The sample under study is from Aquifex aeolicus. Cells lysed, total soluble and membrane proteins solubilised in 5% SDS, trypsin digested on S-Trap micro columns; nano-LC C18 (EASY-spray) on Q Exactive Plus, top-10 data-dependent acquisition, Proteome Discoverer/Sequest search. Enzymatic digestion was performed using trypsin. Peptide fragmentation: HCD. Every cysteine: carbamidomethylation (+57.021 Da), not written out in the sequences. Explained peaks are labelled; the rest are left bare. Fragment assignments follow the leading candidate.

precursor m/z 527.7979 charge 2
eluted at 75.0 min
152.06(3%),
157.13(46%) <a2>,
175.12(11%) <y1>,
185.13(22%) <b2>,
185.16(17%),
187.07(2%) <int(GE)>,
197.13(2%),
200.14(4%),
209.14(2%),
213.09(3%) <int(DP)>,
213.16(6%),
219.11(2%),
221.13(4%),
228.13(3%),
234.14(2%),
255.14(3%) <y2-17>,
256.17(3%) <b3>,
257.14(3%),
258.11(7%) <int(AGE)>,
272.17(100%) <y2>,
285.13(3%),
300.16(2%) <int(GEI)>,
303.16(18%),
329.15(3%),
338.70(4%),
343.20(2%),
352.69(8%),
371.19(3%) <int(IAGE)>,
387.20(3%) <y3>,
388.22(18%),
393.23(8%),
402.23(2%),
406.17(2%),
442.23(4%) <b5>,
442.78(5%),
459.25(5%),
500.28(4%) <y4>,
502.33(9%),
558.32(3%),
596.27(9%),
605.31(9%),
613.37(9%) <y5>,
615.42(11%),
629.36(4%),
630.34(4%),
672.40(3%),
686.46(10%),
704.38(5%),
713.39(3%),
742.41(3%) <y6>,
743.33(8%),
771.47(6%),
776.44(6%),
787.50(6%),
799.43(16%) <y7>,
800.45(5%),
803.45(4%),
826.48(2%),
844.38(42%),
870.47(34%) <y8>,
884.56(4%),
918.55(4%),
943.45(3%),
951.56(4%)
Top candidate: AIAGEIIDPR, very strong
Modifications: none
Precursor error: -0.6 ppm
Matched intensity: 49%
Bond coverage: 8 of 9
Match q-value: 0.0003
Cleavage: one end was not made by the enzyme